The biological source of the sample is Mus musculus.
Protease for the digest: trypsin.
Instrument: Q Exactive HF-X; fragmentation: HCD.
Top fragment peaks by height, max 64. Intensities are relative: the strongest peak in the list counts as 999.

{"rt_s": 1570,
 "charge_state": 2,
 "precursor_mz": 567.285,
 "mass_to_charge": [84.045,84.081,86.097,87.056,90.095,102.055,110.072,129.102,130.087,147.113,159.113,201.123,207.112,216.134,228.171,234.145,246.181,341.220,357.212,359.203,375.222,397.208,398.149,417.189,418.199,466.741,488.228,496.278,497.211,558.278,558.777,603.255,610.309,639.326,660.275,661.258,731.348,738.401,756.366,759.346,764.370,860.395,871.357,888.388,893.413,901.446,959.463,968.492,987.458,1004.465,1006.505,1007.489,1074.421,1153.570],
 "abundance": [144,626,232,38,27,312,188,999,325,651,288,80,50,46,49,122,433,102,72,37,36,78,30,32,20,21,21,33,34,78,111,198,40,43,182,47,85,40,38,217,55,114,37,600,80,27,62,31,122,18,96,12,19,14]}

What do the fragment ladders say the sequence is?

The precursor appears at m/z 567.285 with charge 2+; its neutral mass is 1132.555 Da.

y ladder from the C-terminus, baseline water + proton = 19.018:
y1 147.113: +128.095 = K
y2 246.181: +99.068 = V
y3 375.222: +129.041 = E
MH+ - last y ion: 758.34 = a stretch that the mass alone does not identify

Stepping through the b ions from the N-terminus, beginning from a proton (1.007):
b(n) 417.189: +416.182 = a stretch that the mass alone does not identify
b(n) 488.228: +71.039 = A
b(n) 603.255: +115.027 = D
b(n) 660.275: +57.020 = G
b(n) 759.346: +99.071 = V
b(n) 888.388: +129.042 = E
b(n) 987.458: +99.070 = V
How far from the last b ion to MH+ minus water? 128.09 = K

Combined: [gap 416.182]ADGVEVK. These steps give only the mass of each gap.

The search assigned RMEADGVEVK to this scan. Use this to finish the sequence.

Gap 416.182 -> RME (416.184)
Peptide mass: 1132.555 Da (calculated).

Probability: 99%
Assignments: 129.102 y1-H2O+; 147.113 y1+; 84.081 imm K-NH3; 888.388 b8+; 246.181 y2+; 130.087 y1-NH3+; 102.055 imm E; 759.346 b7+; 603.255 b5+; 660.275 b6+; 84.045 imm E-H2O; 987.458 b9+; 860.395 a8+; 558.777 p-NH3++; 731.348 a7+; 558.278 p-H2O++; 357.212 y3-H2O+; 959.463 a9+; 228.171 y2-H2O+; 871.357 b8-NH3+; 375.222 y3+; 417.189 b3+; 488.228 b4+